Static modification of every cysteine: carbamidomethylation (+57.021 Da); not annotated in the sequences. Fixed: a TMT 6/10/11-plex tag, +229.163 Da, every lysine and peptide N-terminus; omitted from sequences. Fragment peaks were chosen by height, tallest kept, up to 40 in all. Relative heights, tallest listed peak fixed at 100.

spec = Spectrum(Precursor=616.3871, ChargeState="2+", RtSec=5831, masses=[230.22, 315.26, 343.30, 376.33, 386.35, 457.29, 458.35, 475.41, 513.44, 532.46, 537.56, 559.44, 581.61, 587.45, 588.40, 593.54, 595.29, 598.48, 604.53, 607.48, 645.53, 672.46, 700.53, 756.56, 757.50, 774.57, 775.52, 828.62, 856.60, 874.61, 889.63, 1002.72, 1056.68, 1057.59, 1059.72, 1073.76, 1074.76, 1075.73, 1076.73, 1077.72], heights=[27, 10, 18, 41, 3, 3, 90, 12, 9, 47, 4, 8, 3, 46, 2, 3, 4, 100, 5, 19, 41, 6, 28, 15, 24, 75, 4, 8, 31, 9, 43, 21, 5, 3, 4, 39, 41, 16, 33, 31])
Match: LDELGVK
Match confidence: confident
Formula: C50[13C]8H100N10[15N]2O16
Theoretical neutral mass: 1230.7589 Da
Protein match: Histone-lysine N-methyltransferase, H3 lysine-79 specific (DOT1L, Q8TEK3)
Residues: 551-557
Protein's organism: Homo sapiens
Observed mass: 1230.760 Da
Order not shown by the fragments: none
Labelled peaks: 458.35 b2; 774.57 y5; 532.46 y3; 587.45 b3; 889.63 y6; 376.33 y1; 645.53 y4; 856.60 b6; 700.53 b4; 757.50 b5; 607.48 parent-H2O++; 343.30 b1; 756.56 y5-H2O; 475.41 y2; 315.26 a1; 559.44 a3; 828.62 a6; 672.46 a4; 775.52 y5 iso1; 457.29 y2-H2O; 588.40 b3 iso1

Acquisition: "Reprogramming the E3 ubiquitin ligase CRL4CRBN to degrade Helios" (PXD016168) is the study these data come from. Taxon: Homo sapiens. The sample: run type: fraction series; strain: Jurkat; material: cells; health: T-cell acute lymphoblastic leukemia cell line; time: 4 hours; tmt channels: vehicle (DMSO) x3, ALV1 1 µM, ALV2 1 µM; fraction: 12. Proteins were cut into peptides with trypsin. The instrument was Orbitrap Fusion Lumos, and the fragmentation method was CID. Fragment tolerance: 0.5 m/z.